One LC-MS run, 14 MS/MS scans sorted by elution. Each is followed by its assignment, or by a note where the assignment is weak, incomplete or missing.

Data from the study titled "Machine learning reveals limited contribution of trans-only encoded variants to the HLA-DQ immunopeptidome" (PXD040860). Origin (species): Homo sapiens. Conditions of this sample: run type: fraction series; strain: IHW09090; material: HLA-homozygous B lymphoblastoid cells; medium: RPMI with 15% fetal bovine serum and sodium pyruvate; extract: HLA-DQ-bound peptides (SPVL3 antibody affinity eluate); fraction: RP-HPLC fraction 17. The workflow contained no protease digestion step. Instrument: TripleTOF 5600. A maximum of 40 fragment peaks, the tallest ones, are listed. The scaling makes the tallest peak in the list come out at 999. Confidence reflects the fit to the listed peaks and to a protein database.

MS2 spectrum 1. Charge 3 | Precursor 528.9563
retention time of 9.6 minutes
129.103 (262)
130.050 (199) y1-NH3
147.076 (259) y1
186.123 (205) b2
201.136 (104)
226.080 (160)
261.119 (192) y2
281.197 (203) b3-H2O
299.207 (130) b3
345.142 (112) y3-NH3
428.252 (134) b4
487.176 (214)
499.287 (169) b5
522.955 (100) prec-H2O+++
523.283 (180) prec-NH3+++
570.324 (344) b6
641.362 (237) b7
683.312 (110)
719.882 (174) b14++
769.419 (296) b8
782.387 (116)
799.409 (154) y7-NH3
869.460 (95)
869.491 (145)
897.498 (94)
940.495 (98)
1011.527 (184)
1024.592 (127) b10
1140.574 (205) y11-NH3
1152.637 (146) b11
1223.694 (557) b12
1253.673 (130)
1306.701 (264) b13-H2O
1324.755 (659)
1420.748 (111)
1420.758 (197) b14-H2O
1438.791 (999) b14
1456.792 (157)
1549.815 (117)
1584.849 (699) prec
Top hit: GKLEAAAQVRQATNQ (prob. 99%)
Mods: none
Elemental formula: C65H113N23O23

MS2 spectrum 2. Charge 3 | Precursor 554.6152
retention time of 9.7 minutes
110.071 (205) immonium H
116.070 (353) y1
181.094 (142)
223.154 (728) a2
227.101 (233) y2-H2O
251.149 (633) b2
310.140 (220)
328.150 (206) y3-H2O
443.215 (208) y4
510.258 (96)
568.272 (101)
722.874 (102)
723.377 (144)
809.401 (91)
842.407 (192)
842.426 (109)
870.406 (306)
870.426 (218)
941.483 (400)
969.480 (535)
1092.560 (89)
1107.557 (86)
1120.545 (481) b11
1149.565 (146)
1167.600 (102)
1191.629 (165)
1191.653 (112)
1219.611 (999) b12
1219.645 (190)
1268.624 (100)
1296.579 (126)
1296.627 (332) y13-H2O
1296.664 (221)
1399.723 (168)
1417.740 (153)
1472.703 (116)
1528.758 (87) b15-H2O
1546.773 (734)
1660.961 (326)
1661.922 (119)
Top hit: HIPERAGSGSQVPTEP (prob. 90%)
Mods: none
Elemental formula: C70H112N22O25

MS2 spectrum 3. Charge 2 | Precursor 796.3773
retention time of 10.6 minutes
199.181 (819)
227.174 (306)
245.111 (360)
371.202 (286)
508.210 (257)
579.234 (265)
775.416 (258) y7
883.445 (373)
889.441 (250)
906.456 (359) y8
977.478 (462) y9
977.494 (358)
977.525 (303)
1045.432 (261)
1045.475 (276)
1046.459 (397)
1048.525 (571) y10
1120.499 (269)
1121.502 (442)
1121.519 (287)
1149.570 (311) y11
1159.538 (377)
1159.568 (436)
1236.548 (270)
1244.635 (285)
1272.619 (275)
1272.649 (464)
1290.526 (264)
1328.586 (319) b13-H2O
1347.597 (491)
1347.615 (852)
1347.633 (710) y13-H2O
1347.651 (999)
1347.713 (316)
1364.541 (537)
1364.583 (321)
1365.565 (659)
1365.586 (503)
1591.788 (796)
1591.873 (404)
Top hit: EPTDTAAMARTSNLN (prob. 90%)
Mods: none
Elemental formula: C63H106N20O26S

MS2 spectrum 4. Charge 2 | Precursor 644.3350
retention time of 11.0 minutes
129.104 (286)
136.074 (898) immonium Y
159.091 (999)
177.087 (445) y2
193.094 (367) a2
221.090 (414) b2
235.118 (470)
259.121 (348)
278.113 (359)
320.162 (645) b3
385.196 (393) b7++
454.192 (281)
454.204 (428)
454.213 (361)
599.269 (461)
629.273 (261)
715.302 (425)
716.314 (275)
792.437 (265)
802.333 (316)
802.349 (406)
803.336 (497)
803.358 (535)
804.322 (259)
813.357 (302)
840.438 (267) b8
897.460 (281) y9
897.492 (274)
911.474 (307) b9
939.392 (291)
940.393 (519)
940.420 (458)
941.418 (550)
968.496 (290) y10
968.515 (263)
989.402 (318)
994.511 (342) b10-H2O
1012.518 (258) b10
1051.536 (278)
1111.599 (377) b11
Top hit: GYVAYSKAATVTG (prob. 99%)
Mods: none
Elemental formula: C58H90N14O19

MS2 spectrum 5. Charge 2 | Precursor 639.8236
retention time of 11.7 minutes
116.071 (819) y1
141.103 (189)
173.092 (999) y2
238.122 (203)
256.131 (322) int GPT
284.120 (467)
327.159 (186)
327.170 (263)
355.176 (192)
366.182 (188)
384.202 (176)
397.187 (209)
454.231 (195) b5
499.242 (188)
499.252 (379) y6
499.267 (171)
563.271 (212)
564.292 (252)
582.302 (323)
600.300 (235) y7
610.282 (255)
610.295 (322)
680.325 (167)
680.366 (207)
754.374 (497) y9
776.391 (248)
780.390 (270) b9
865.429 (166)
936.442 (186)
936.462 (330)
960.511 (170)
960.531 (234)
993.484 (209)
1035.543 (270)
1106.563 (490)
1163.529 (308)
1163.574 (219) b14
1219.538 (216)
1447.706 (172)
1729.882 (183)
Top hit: AVPDAAGPTPSAAGP (prob. 90%)
Mods: none
Elemental formula: C55H87N15O20

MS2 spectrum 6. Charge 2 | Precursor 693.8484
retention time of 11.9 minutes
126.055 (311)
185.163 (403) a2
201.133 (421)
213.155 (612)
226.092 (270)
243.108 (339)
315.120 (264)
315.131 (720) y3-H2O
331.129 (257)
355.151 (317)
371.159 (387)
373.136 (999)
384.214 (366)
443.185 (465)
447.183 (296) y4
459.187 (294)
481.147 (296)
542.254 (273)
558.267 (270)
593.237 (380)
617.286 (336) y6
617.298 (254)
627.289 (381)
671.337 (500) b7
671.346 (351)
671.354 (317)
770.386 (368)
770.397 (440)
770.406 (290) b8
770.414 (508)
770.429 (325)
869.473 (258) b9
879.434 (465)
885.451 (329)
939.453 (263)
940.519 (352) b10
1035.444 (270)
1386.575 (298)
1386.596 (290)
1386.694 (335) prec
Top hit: LVDSAGQVVANQEG (prob. 90%)
Mods: none
Elemental formula: C57H95N17O23

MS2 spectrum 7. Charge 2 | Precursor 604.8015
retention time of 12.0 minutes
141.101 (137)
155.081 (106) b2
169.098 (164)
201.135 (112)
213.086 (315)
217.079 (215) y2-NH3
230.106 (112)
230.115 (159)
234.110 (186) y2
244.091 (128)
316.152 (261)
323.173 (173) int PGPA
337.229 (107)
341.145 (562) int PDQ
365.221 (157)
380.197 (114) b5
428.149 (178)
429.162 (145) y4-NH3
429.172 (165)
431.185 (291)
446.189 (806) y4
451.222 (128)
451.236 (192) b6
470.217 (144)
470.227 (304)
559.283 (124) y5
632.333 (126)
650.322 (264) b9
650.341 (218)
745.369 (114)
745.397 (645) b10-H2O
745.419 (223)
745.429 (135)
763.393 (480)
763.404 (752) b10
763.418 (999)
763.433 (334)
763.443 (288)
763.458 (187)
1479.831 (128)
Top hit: GPGPAAGAALPDQS (prob. 90%)
Mods: none
Elemental formula: C51H81N15O19

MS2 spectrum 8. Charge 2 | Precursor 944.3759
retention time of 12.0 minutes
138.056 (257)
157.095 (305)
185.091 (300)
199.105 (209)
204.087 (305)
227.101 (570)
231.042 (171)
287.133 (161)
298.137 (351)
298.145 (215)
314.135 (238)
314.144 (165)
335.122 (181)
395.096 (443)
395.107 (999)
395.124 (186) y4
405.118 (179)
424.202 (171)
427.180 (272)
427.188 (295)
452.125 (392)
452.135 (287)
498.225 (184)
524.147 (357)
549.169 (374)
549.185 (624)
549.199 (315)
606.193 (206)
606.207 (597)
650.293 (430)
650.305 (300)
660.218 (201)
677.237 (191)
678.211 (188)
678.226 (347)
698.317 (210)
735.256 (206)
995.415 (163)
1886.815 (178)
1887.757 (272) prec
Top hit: EAASCYDHPCFLRGM[Oxidation]GD (prob. 60%)

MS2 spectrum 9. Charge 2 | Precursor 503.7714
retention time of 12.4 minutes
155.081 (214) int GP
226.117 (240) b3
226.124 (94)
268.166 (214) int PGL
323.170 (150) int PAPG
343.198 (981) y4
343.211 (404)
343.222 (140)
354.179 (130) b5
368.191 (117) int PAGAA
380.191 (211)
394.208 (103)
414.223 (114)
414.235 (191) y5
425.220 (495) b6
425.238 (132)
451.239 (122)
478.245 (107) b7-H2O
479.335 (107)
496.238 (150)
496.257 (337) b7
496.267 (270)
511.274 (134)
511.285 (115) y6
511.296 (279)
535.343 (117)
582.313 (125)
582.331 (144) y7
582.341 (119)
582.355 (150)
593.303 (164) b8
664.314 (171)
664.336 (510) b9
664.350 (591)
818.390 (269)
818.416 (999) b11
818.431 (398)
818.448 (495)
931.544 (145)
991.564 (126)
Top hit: AGPAGAAPAPGLG (prob. 90%)
Mods: none
Elemental formula: C44H71N13O14

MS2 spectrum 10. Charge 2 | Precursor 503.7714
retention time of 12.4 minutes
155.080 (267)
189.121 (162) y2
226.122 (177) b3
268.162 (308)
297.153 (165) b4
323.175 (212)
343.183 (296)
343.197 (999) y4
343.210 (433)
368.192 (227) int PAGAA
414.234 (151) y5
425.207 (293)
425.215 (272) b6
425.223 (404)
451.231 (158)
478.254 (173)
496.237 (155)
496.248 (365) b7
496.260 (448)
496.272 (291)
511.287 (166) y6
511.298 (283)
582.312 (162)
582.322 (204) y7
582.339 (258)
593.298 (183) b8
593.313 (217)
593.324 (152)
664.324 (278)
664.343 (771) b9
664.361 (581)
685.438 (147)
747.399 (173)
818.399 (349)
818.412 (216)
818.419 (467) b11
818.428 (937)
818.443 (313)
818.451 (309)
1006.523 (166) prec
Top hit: AGPAGAAPAPGLG (prob. 99%)
Mods: none
Elemental formula: C44H71N13O14

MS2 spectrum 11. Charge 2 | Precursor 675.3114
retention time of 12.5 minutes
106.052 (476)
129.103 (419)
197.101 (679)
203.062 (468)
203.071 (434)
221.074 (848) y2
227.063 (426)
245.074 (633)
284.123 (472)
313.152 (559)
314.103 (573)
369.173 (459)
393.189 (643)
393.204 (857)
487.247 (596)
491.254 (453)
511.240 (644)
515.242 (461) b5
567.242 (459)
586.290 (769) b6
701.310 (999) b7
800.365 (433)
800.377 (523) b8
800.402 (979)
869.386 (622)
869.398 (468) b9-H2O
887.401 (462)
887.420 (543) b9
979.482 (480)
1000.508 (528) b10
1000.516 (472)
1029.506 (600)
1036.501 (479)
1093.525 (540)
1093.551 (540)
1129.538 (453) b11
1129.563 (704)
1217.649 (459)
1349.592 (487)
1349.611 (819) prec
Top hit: DKDGVADVSIEDS (prob. 99%)
Mods: none
Elemental formula: C54H88N14O26

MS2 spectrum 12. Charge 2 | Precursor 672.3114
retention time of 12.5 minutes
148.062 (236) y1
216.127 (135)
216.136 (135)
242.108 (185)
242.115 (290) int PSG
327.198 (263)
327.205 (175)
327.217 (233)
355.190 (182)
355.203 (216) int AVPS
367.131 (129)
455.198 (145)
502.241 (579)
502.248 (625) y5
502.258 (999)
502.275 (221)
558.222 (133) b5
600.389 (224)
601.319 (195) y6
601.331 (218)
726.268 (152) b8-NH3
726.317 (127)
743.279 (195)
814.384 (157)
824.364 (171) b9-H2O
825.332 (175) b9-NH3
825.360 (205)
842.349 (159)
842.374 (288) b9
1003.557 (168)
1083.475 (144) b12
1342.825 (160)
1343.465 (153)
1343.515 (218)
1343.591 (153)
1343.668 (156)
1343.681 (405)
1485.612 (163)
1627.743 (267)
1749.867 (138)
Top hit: AEDQNGGAVPSGLE (prob. 90%)
Mods: none
Elemental formula: C54H86N16O24

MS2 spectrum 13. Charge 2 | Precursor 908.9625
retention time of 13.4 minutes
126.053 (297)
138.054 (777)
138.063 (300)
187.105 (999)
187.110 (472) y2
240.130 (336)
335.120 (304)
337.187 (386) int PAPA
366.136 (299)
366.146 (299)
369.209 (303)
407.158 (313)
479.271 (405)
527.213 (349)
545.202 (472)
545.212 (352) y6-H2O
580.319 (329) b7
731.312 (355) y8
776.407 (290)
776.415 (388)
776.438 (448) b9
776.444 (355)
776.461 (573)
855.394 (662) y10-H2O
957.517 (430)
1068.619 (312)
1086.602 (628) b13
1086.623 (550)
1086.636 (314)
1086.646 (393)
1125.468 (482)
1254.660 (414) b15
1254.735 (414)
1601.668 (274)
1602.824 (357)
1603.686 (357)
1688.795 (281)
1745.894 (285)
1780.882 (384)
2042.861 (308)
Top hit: TPAPAAAPVPAAAPASSSDPA (prob. 90%)
Mods: none
Elemental formula: C79H125N21O28

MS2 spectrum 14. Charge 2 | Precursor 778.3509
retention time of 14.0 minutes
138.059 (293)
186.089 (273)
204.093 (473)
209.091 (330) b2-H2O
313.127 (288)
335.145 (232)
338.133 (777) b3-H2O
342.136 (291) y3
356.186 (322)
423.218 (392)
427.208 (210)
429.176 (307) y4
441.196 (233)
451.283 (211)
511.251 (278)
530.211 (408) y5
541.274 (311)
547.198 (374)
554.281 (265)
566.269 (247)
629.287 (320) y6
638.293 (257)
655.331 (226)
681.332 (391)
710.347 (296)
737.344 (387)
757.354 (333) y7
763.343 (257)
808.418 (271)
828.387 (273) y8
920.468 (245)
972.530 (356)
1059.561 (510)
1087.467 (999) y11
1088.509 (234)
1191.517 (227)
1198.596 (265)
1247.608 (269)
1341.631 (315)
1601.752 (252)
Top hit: EPELDGSAQVTSHDA (prob. 99%)
Mods: none
Elemental formula: C63H98N18O28